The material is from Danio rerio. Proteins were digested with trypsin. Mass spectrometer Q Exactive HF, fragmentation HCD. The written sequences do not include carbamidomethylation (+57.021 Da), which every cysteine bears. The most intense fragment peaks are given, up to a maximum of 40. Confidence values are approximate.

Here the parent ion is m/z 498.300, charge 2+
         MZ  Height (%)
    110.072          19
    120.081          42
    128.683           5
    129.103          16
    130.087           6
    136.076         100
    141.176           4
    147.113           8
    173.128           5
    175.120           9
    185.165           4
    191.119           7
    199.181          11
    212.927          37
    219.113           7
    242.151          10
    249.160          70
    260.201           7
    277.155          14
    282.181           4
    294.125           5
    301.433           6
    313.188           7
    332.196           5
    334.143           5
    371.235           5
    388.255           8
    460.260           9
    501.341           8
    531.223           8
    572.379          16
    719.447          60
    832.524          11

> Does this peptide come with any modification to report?
No, none to report.

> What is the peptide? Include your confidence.
YLFALQIK [confident, 99%]

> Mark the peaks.
y1 147.113 | y2 260.201 | y3 388.255 | y4 501.341 | y5 572.379 | y6 719.447 | y7 832.524 | b2 277.155 | y1-H2O 129.103 | y1-NH3 130.087 | a2 249.160 | FA-CO internal 191.119 | FA internal 219.113 | LQ internal 242.151 | ALQ internal 313.188 | LFA internal 332.196 | FALQ internal 460.260 | immonium F 120.081 | immonium Y 136.076

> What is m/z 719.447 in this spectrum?
The peak at m/z 719.447 belongs to y6, i.e. the last 6 residues (FALQIK), charge 1+.

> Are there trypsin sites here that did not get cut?
There are none.

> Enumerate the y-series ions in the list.
y1, y2, y3, y4, y5, y6 and y7.